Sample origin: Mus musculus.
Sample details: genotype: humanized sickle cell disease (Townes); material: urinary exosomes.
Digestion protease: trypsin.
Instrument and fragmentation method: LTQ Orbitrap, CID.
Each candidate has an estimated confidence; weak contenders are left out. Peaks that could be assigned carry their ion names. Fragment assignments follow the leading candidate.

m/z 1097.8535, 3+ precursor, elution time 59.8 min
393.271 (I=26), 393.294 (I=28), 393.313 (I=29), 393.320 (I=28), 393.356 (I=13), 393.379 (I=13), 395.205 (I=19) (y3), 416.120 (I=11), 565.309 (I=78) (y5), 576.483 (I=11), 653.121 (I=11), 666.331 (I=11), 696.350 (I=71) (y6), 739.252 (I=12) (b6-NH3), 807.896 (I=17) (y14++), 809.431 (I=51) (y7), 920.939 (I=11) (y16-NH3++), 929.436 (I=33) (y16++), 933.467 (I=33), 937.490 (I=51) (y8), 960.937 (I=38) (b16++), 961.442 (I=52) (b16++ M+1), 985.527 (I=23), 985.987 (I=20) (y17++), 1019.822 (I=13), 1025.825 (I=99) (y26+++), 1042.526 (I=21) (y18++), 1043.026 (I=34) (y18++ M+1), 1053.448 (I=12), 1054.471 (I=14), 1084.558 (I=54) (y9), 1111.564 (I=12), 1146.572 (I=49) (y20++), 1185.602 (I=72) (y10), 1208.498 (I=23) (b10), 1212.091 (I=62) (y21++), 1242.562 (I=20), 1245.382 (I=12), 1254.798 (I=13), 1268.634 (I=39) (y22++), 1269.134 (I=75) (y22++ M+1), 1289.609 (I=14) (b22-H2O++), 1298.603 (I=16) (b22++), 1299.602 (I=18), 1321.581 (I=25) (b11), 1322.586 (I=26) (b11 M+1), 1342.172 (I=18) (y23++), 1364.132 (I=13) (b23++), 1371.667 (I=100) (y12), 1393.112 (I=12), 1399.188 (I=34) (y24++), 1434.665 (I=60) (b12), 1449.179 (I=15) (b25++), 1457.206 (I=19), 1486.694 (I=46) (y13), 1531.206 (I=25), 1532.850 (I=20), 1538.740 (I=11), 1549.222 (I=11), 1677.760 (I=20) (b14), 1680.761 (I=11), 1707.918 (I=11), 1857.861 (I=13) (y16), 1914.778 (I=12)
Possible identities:
  TDYDNFLMAHLINEKDGETFQLMGLYGR - 99%
Elemental formula: C146H219N37O46S2; Calculated mass: 3290.5376 Da; Intensity explained: 74%; Backbone bonds with an ion: 19 of 27; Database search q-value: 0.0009; Stretches of unproven order: T1-D2, Y3-D4, A9-H10, N13-E14, G17-E18, G24-L25, Y26-R28